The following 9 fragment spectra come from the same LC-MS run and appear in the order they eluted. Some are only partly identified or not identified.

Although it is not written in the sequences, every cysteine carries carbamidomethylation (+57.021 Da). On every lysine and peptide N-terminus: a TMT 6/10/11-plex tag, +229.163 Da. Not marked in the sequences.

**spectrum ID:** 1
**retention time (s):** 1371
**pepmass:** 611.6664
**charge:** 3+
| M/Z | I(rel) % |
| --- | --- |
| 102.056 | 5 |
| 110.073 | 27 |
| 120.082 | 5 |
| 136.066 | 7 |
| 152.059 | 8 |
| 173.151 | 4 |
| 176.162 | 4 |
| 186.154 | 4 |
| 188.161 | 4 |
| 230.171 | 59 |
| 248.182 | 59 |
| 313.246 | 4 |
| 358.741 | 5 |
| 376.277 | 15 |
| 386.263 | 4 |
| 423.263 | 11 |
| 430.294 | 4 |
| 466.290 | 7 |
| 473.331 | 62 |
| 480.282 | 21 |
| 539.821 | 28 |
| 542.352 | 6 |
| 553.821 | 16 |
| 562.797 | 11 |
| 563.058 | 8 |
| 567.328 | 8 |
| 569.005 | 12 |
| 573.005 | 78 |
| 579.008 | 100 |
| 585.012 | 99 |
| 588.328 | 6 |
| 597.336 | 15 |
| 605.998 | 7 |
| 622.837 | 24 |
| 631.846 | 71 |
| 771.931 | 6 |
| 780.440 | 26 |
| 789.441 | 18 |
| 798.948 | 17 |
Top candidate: KEENFSS[Phospho]PK [0.95]
Monoisotopic mass: 1831.9690 Da; Cleavages seen: 7 of 8; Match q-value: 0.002; Precursor neutral mass: 1831.977 Da
Fragment matches: y_1 376.277 | y_2 473.331 | b_2++ 358.741 | b_3++ 423.263 | b_4++ 480.282 | b_5++ 553.821 | b_6++ 597.336 | y_3-H3PO4 542.352 | b_6-H2O++ 588.328 | b_7-H3PO4++ 631.846 | precursor-H3PO4+++ 579.008 | precursor-NH3+++ 605.998 | imm(E) 102.056 | imm(F) 120.082 | whole tag 230.171

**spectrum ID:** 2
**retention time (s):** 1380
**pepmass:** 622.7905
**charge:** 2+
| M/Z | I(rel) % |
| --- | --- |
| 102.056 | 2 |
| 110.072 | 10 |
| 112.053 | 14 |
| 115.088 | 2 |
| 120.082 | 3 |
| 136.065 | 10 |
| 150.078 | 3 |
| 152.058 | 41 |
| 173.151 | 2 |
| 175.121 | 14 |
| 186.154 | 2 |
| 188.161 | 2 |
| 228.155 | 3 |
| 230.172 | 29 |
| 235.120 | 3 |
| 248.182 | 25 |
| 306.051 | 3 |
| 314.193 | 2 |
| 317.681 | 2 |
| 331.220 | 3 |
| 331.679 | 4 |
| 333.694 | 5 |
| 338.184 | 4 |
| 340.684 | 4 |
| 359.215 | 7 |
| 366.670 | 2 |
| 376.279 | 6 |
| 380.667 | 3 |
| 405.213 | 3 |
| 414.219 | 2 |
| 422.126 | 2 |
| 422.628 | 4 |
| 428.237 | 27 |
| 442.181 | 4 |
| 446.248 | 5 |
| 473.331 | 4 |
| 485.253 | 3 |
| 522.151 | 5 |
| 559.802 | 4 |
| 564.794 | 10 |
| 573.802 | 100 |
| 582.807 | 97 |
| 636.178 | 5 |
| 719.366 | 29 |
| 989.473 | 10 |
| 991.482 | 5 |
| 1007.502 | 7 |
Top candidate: ES[Phospho]PHFYR [0.98]
Monoisotopic mass: 1243.5590 Da; Cleavages seen: 5 of 6; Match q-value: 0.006; Precursor neutral mass: 1243.566 Da
Fragment matches: y_1 175.121 | y_2 338.184 | y_3 485.253 | y_5 719.366 | b_1 359.215 | b_4++ 380.667 | b_2-H3PO4 428.237 | b_4-H3PO4++ 331.679 | b_5-H3PO4++ 405.213 | a_1 331.220 | precursor-H3PO4++ 573.802 | imm(E) 102.056 | imm(H) 110.072 | imm(F) 120.082 | whole tag 230.172

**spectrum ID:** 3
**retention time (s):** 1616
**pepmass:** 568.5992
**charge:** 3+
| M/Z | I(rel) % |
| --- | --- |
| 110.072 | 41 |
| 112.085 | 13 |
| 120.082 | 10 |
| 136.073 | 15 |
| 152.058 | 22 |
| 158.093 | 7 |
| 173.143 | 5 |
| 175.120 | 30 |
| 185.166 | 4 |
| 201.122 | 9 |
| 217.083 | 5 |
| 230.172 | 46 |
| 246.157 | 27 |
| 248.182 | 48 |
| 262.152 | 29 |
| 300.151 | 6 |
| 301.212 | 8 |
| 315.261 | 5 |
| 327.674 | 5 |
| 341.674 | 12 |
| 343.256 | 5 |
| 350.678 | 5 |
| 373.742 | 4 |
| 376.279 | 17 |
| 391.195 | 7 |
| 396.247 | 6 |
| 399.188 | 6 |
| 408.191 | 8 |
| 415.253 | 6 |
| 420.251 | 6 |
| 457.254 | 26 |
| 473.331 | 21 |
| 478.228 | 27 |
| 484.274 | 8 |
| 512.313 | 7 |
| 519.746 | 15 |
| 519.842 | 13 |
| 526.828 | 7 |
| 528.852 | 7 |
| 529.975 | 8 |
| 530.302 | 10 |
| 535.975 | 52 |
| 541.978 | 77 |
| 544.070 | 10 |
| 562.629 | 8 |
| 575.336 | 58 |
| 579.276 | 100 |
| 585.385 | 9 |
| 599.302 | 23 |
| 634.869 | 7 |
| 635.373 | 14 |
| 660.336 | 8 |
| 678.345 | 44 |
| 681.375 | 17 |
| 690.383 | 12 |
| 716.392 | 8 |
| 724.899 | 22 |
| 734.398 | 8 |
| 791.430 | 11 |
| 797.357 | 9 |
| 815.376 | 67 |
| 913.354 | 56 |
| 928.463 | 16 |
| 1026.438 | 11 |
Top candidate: ANS[Phospho]DTDLVTSESR [0.95]
Monoisotopic mass: 1702.7614 Da; Cleavages seen: 9 of 12; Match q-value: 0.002; Precursor neutral mass: 1702.776 Da
Fragment matches: y_1 175.120 | y_2 262.152 | y_3 391.195 | y_4 478.228 | y_5 579.276 | y_6 678.345 | y_7 791.430 | b_1 301.212 | b_2 415.253 | b_6 913.354 | b_7 1026.438 | y_1-NH3 158.093 | y_6-H2O 660.336 | b_3-H3PO4 484.274 | b_4-H3PO4 599.302 | b_6-H3PO4 815.376 | b_7-H3PO4 928.463 | whole tag 230.172

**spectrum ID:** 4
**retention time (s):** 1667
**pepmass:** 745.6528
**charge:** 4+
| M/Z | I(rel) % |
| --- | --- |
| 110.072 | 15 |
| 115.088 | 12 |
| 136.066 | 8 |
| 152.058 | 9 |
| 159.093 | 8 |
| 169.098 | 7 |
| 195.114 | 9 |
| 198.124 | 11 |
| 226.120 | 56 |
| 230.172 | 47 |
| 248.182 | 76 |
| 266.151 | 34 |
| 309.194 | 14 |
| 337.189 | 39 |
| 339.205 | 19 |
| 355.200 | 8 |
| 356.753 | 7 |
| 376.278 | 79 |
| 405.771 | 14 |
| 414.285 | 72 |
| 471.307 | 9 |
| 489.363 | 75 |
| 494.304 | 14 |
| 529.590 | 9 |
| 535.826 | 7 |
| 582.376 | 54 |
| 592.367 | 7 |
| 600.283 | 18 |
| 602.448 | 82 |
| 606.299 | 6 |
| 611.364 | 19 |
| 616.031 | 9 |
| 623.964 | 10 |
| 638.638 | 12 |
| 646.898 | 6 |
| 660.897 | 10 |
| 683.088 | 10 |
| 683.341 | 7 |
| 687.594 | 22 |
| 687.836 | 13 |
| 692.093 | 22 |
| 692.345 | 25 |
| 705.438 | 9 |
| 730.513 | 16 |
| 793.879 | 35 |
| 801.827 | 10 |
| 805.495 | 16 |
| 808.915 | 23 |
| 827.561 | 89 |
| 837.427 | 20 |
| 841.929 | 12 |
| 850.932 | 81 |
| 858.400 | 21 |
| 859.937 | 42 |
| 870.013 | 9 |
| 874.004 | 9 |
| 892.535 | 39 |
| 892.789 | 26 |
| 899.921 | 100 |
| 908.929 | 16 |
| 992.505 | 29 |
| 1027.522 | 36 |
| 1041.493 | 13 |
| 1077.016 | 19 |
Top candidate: KRES[Phospho]ESESDETPPAAPQLIK [0.85]; or KRESES[Phospho]ESDETPPAAPQLIK [0.05]
These differ only in where the modification sits.
Monoisotopic mass: 2978.5570 Da; Cleavages seen: 10 of 19; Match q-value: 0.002; Precursor neutral mass: 2978.582 Da
Fragment matches, assuming the first: y_1 376.278 | y_2 489.363 | y_3 602.448 | y_4 730.513 | y_5 827.561 | y_5++ 414.285 | y_9++ 582.376 | b_9++ 793.879 | b_9+++ 529.590 | b_10++ 858.400 | b_11++ 908.929 | b_12+++ 638.638 | b_14++ 1041.493 | b_15++ 1077.016 | y_5-NH3++ 405.771 | b_4-H3PO4++ 471.307 | b_5-H3PO4++ 535.826 | b_11-H3PO4++ 859.937 | b_11-H2O++ 899.921 | b_14-H3PO4++ 992.505 | internal PA 169.098 | internal PP 195.114 | internal PQ-CO 198.124 | internal PQ 226.120 | internal PPA 266.151 | internal PPAA 337.189 | internal PQL 339.205 | whole tag 230.172

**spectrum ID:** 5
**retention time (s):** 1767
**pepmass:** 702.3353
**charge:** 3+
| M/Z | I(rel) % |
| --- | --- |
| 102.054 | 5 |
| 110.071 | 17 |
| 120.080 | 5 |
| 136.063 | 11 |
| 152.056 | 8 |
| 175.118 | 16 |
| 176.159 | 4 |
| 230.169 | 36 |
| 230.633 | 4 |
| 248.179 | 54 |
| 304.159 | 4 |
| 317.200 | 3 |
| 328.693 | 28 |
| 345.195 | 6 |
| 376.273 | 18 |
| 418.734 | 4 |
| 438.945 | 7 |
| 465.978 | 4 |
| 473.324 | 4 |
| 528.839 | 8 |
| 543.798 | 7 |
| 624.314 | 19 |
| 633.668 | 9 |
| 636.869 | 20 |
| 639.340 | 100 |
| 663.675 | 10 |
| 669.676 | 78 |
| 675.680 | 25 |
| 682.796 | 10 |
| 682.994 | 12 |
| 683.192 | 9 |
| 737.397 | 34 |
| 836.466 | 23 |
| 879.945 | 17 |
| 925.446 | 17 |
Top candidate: SYGSLVQSACS[Phospho]PVRER [0.80]; or SYGSLVQS[Phospho]ACSPVRER [0.15]
These differ only in where the modification sits.
Precursor neutral mass: 2103.984 Da
Fragment matches, assuming the first: y_1 175.118 | y_2 304.159 | y_3++ 230.633 | y_5++ 328.693 | b_1 317.200 | b_4 624.314 | b_5 737.397 | b_6 836.466 | precursor-H3PO4+++ 669.676 | imm(E) 102.054 | whole tag 230.169

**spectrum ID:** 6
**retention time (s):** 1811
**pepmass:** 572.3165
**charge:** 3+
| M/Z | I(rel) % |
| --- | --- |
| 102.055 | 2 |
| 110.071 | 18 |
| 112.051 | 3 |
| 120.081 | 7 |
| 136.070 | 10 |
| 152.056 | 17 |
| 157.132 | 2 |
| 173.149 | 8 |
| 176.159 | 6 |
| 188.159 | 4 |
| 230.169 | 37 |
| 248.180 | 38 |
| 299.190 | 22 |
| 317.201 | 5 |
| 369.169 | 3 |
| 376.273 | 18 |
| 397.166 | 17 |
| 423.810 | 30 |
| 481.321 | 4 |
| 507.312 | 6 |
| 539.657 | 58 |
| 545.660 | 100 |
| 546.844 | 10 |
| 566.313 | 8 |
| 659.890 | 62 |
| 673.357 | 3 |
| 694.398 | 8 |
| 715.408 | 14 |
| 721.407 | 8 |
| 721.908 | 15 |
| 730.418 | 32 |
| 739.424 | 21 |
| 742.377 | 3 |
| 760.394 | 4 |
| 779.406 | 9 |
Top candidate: S[Phospho]PEMDKLK [0.80]
Precursor neutral mass: 1713.928 Da
Fragment matches: y_1 376.273 | y_3++ 423.810 | y_4++ 481.321 | y_5++ 546.844 | y_7++ 659.890 | b_1 397.166 | a_1 369.169 | precursor-H3PO4+++ 539.657 | precursor-H2O+++ 566.313 | imm(E) 102.055 | whole tag 230.169

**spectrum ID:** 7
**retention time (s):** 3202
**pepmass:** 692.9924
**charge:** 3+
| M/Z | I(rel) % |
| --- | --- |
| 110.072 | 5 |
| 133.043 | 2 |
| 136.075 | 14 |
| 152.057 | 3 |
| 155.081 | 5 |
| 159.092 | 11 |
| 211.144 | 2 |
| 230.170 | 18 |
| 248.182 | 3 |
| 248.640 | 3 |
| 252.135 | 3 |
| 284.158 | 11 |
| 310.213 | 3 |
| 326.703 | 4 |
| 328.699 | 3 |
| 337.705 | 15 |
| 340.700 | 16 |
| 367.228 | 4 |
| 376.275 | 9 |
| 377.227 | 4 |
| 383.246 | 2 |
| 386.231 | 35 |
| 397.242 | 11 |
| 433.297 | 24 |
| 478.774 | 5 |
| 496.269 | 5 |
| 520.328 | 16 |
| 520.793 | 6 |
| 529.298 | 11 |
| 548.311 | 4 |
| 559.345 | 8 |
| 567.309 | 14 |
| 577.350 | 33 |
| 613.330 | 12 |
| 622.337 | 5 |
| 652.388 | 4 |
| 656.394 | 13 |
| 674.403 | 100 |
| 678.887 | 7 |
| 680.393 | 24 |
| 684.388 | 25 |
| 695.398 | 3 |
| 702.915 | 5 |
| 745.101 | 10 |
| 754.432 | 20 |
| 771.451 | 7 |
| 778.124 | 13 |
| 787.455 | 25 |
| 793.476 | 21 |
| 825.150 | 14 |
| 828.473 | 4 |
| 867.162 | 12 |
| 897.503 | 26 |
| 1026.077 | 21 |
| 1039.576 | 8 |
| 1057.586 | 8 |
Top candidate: unknown
Precursor neutral mass: 2075.955 Da

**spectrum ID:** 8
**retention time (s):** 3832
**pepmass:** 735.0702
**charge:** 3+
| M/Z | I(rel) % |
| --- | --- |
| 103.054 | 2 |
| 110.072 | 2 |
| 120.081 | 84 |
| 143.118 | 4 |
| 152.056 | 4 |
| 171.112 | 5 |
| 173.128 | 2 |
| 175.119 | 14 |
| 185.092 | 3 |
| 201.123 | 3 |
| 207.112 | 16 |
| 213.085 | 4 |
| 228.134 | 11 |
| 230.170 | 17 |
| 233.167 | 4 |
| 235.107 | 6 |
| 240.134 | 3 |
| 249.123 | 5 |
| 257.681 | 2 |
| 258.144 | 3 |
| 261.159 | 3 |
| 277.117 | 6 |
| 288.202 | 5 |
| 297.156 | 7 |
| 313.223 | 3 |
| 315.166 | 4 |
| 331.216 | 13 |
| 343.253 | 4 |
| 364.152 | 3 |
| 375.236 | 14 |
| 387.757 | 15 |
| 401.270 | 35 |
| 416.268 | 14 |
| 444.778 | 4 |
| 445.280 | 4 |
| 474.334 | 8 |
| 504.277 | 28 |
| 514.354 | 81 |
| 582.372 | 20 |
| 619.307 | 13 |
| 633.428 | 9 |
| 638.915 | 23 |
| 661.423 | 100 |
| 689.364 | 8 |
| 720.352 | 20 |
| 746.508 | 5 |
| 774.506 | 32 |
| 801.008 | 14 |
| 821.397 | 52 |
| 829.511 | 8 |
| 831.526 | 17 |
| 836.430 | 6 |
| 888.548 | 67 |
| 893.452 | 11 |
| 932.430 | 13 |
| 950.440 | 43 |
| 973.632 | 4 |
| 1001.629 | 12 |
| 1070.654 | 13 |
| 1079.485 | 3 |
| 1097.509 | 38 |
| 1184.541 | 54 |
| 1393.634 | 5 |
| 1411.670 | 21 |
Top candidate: unidentified
Precursor neutral mass: 2202.189 Da

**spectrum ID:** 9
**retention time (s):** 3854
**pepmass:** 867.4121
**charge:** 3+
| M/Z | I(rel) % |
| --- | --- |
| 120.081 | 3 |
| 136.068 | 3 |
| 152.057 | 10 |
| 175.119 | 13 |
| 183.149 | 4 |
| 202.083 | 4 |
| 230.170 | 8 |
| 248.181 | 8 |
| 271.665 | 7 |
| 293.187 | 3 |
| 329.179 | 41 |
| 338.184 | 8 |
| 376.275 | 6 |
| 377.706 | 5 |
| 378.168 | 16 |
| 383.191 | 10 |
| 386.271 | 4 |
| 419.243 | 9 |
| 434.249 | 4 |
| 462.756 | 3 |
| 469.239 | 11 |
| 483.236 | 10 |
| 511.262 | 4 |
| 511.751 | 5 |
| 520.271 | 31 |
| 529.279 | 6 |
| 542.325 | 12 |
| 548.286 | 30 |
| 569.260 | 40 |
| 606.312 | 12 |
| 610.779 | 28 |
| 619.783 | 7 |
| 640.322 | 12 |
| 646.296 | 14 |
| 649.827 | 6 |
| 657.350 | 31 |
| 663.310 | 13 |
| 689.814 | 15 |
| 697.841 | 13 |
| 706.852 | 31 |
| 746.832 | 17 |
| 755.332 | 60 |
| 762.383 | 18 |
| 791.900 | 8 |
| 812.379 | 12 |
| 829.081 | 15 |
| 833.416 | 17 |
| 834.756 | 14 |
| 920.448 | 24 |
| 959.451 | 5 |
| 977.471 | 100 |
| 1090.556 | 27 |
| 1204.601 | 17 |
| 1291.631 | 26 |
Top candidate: RS[Phospho]SDPLGDTASNLGSAVDELMR [0.60]; or RSS[Phospho]DPLGDTASNLGSAVDELMR [0.40]
These differ only in where the modification sits.
Precursor neutral mass: 2599.214 Da
Fragment matches, assuming the first: y_1 175.119 | y_3 419.243 | y_4 548.286 | y_5 663.310 | y_6 762.383 | y_7 833.416 | y_8 920.448 | y_9 977.471 | y_10 1090.556 | y_11 1204.601 | y_12 1291.631 | b_1 386.271 | b_4 755.332 | b_4++ 378.168 | b_6++ 483.236 | b_7++ 511.751 | b_8++ 569.260 | b_9++ 619.783 | b_13++ 812.379 | b_3-H3PO4 542.325 | b_3-H3PO4++ 271.665 | b_4-H3PO4 657.350 | b_4-H3PO4++ 329.179 | b_5-H3PO4++ 377.706 | b_6-H3PO4++ 434.249 | b_7-H3PO4++ 462.756 | b_8-H3PO4++ 520.271 | b_9-H2O++ 610.779 | b_10-H3PO4++ 606.312 | b_11-H3PO4++ 649.827 | b_11-H2O++ 689.814 | b_12-H3PO4++ 706.852 | b_12-H2O++ 746.832 | b_14-H3PO4++ 791.900 | precursor-H3PO4+++ 834.756 | internal SN 202.083 | internal DPLG 383.191 | whole tag 230.170

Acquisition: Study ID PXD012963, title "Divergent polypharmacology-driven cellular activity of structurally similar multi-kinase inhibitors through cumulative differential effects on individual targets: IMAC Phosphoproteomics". Species sampled: Homo sapiens. Sample conditions: strain: NCI-H1155; material: cells; health: lung cancer cell line; dose: 1 µM; time: 3 h; extract: IMAC phosphopeptide enrichment; tmt channels: DMSO vehicle, foretinib, cabozantinib (duplicates each). The protease used was trypsin. The instrument in this experiment was Q Exactive.